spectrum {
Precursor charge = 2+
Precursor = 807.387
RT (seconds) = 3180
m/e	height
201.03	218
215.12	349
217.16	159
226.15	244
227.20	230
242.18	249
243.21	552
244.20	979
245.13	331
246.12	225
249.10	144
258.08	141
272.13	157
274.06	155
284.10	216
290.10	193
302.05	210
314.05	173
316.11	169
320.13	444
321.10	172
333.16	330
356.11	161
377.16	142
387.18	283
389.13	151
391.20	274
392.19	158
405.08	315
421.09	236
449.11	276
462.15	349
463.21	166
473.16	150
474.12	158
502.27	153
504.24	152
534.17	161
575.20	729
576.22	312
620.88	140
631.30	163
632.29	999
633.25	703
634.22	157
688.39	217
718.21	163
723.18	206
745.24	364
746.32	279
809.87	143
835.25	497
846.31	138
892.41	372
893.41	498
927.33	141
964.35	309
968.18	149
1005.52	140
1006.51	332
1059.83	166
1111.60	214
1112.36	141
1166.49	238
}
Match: FGDEC(+57.02)LFIGPSFPK - near certain
Modifications: carbamidomethylation on C5 | Formula: C76H108N16O21S | Calculated mass: 1612.7596 Da | Bonds covered: 9 of 13 | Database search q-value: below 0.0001 | Protein: Uncharacterized UDP-glucosyltransferase YdhE (ydhE, O05496) | Protein positions: 197-210 | Order not fixed by the main ion series: F1-D3, P10-S11, P13-K14
Assignments: 632.29 is y6, 244.20 is y2, 575.20 is y5, 320.13 is b3, 892.41 is y8, 745.24 is y7, 576.22 is y5 iso1, 964.35 is b8-H2O, 449.11 is b4, 391.20 is y3, 226.15 is y2-H2O, 421.09 is a4, 302.05 is b3-H2O, 1005.52 is y9

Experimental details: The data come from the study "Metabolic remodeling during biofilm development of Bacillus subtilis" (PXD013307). The sample under study is from Bacillus subtilis subsp. subtilis NCIB 3610 = ATCC 6051 = DSM 10. Sample details: strain: NCIB 3610; material: pellicle biofilm cells; time: 32 h. The proteins were cleaved with trypsin. Tandem mass spectra were obtained by HCD. Fragment masses are of low resolution, good to about 0.5 m/z.